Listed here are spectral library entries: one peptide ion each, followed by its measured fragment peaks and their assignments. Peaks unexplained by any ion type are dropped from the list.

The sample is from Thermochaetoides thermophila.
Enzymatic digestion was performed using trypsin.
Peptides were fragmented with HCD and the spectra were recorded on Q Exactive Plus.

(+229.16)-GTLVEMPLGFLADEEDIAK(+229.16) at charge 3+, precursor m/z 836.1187
104.0525 | 6 = imm M
120.0804 | 22 = imm F
177.1020 | 2 = int(GF-28)
183.1486 | 7 = int(PL-28)
187.0709 | 2 = int(AD)
205.0969 | 2 = int(GF)
211.1436 | 5 = int(PL)
217.0811 | 2 = int(DE-28)
230.1693 | 9 = whole tag
233.1645 | 3 = int(FL-28)
241.0811 | 1 = int(EE-18)
245.0759 | 4 = int(DE)
259.0915 | 1 = int(EE)
261.1588 | 2 = int(FL)
268.1646 | 23 = int(PLG)
300.1541 | 3 = int(LAD)
316.1119 | 2 = int(ADE)
318.1798 | 4 = int(LGF)
356.1075 | 2 = int(DEE-18)
374.1181 | 3 = int(DEE)
376.2743 | 39 = y1
399.2052 | 2 = int(MPLG)
415.2317 | 5 = int(PLGF)
445.1555 | 1 = int(ADEE)
447.3113 | 63 = y2
473.3266 | 2 = a3
489.1457 | 2 = int(DEED)
501.3219 | 8 = b3
528.3171 | 2 = int(PLGFL)
560.3953 | 22 = y3
572.3954 | 2 = a4
600.3904 | 16 = b4
675.4223 | 25 = y4
701.4364 | 4 = a5
729.4327 | 64 = b5
786.4493 | 2 = y5-18
804.4644 | 21 = y5
832.4799 | 7 = a6
842.4631 | 5 = b6-18
860.4728 | 100 = b6
915.4960 | 5 = y6-18
933.5072 | 12 = y6
957.5278 | 4 = b7
1030.5204 | 2 = y7-18
1042.6133 | 2 = a8
1048.5333 | 23 = y7
1070.6095 | 12 = b8
1101.5583 | 4 = y8-18
1109.6202 | 1 = b9-18
1119.5707 | 25 = y8
1127.6301 | 32 = b9
1232.6541 | 6 = y9
1246.7074 | 4 = a10
1274.6969 | 14 = b10
1379.7173 | 2 = y10
1387.7803 | 4 = b11
1436.7550 | 2 = y11
1458.8170 | 2 = b12
Confidence: 0.99

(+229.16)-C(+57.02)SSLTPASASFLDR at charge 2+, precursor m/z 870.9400
120.0799 | 12 = imm F
175.1183 | 100 = y1
230.1693 | 57 = whole tag
246.1054 | 6 = int(SAS)
256.1277 | 6 = int(PAS)
273.1185 | 8 = y2-17
362.2042 | 15 = a1
386.1996 | 6 = y3-17
389.1987 | 7 = y7-18^2+
390.2002 | 31 = b1
403.2286 | 6 = y3
414.1968 | 7 = int(PASAS)
477.2308 | 11 = b2
533.2654 | 6 = y4-17
564.2629 | 26 = b3
637.3257 | 6 = y5
649.3509 | 16 = a4
659.3339 | 9 = b4-18
677.3489 | 37 = b4
750.4008 | 12 = a5
760.3846 | 10 = b5-18
778.3948 | 92 = b5
795.3972 | 6 = y7
866.4366 | 7 = y8
946.4790 | 27 = b7
963.4882 | 82 = y9
1033.5100 | 6 = b8
1064.5358 | 22 = y10
1104.5509 | 12 = b9
1177.6160 | 22 = y11
1191.5833 | 10 = b10
1264.6462 | 20 = y12
1338.6437 | 13 = b11
1351.6781 | 42 = y13
1548.7500 | 6 = b13-18
1566.7649 | 35 = b13
Confidence: 0.99

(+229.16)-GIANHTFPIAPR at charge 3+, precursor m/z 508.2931
110.0709 | 49 = imm H
112.0863 | 2 = imm R-17
120.0804 | 2 = imm F
158.0917 | 1 = y1-17
175.1186 | 7 = y1
183.1487 | 5 = int(PI-28)
211.1435 | 3 = int(PI)
230.1694 | 8 = whole tag
239.1132 | 2 = int(HT)
255.1443 | 14 = y2-17
272.1710 | 6 = y2
277.1756 | 8 = y5^2+
282.1804 | 4 = int(PIA)
287.1901 | 2 = b1
326.1811 | 7 = y3-17
343.2074 | 6 = y3
352.7042 | 2 = b5-18^2+
353.1962 | 10 = b5-17^2+
361.7097 | 22 = b5^2+
372.2793 | 3 = a2
400.2744 | 8 = b2
403.2280 | 33 = b6-18^2+
412.2332 | 15 = b6^2+
443.3159 | 1 = a3
456.2914 | 10 = y4
460.7567 | 3 = y8-18^2+
471.3112 | 15 = b3
476.7620 | 6 = b7-18^2+
502.2898 | 10 = precursor-18^3+
553.3440 | 100 = y5
557.3596 | 8 = a4
585.3542 | 92 = b4
683.3857 | 2 = y6-17
694.4188 | 4 = a5
700.4123 | 46 = y6
705.3864 | 2 = b5-17
722.4132 | 5 = b5
783.4492 | 2 = y7-18
801.4597 | 26 = y7
Confidence: 0.99

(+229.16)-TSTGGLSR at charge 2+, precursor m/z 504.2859
112.0865 | 13 = imm R-17
158.0919 | 28 = y1-17
175.1184 | 82 = y1
230.1695 | 69 = whole tag
245.1237 | 35 = y2-17
262.1501 | 5 = y2
303.2223 | 10 = a1
331.2163 | 17 = b1
358.2076 | 5 = y3-17
418.2479 | 9 = b2
489.2776 | 15 = y5
491.3006 | 4 = a3
495.2824 | 67 = precursor-18^2+
519.2960 | 8 = b3
576.3176 | 12 = b4
590.3234 | 13 = y6
605.3459 | 4 = a5
633.3390 | 100 = b5
677.3565 | 46 = y7
718.4281 | 33 = a6
746.4235 | 74 = b6
805.4625 | 10 = a7
815.4427 | 7 = b7-18
833.4580 | 39 = b7
Confidence: 0.99